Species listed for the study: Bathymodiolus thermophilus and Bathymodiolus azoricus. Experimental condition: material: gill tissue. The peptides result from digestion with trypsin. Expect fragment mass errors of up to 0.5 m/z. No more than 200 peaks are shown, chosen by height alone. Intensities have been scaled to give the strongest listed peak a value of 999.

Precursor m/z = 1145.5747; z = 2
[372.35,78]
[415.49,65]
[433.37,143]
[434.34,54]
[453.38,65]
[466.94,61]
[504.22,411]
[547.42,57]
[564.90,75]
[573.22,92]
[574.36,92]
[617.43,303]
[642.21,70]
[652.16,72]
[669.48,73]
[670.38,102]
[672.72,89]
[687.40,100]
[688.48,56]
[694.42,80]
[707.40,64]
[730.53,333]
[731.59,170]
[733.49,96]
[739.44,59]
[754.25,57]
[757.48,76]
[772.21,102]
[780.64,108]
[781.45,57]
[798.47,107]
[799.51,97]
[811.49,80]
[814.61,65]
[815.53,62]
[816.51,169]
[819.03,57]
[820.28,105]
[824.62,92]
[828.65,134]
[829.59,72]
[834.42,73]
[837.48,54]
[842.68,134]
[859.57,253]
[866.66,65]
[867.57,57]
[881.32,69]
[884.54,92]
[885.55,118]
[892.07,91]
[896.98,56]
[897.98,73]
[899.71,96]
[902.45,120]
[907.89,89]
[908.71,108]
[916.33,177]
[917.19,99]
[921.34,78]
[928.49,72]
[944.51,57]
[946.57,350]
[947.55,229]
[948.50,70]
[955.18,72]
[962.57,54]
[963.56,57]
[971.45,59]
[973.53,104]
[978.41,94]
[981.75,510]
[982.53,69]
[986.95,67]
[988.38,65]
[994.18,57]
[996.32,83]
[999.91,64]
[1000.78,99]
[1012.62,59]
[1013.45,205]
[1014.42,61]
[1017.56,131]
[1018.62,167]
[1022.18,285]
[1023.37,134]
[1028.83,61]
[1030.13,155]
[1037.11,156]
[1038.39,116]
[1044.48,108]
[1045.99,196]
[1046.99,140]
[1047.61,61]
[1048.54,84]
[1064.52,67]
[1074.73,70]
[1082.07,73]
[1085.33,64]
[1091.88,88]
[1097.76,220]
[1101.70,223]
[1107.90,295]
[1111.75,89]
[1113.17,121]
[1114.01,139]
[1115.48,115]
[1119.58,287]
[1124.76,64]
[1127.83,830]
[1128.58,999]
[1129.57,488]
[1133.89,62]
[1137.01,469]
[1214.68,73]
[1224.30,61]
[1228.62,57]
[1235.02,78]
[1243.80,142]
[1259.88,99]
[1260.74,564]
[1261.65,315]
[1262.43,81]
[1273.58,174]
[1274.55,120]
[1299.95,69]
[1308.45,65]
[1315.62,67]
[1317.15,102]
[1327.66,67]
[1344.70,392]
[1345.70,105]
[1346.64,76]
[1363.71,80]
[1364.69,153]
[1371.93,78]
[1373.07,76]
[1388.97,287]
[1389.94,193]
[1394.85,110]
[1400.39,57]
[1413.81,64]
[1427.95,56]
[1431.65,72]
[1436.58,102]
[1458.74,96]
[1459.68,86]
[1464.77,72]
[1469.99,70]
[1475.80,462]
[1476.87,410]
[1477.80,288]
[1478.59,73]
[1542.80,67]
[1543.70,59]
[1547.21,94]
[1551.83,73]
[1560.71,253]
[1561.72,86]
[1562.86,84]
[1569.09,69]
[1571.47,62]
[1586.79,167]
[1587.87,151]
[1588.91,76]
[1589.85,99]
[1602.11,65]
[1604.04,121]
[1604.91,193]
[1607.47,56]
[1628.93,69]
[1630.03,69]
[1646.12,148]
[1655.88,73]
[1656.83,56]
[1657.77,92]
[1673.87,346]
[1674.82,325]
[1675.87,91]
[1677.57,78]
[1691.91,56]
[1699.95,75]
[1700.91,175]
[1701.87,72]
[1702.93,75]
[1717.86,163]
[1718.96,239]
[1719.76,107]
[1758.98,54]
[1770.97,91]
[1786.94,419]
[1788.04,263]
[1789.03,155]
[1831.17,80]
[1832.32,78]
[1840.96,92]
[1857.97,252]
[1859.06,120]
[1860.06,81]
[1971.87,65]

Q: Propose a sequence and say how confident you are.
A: AQEMLNQSKDQASEIIANATK (99%)

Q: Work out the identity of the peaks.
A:
y4: 433.37
y5: 504.22
y6: 617.43
y7: 730.53
y8: 859.57
y9: 946.57
y10: 1017.56
y12: 1260.74
y14: 1475.80
y15: 1604.04
y16: 1717.86
y18^2+: 981.75
b6: 687.40
b8: 902.45
b11: 1273.58
b12: 1344.70
b13: 1431.65
b14: 1560.71
b15: 1673.87
b16: 1786.94
b17: 1857.97
y16-H2O: 1699.95
y16-NH3: 1700.91
b6-NH3: 670.38
b7-NH3: 798.47
b8-H2O: 884.54
b9-H2O: 1012.62
b9-NH3: 1013.45
b12-NH3: 1327.66
b14-H2O: 1542.80
b15-H2O: 1655.88
b17-NH3: 1840.96
a16: 1758.98
parent-H2O^2+: 1137.01
y4 M+1: 434.34
b6 M+1: 688.48
y7 M+1: 731.59
y9 M+1: 947.55
b9-NH3 M+1: 1014.42
y12 M+1: 1261.65
b11 M+1: 1274.55
b12 M+1: 1345.70
y14 M+1: 1476.87
b14 M+1: 1561.72
b15 M+1: 1674.82
y16-NH3 M+1: 1701.87
b16 M+1: 1788.04
b17 M+1: 1859.06

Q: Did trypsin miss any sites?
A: Count: 1. Location: after K9.

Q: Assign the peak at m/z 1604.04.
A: m/z 1604.04 = y15; the last 15 residues (QSKDQASEIIANATK), charge 1+.

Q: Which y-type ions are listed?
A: y4, y5, y6, y7, y8, y9, y10, y12, y14, y15, y16 and y18.

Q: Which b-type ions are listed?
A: b6, b8, b11, b12, b13, b14, b15, b16 and b17.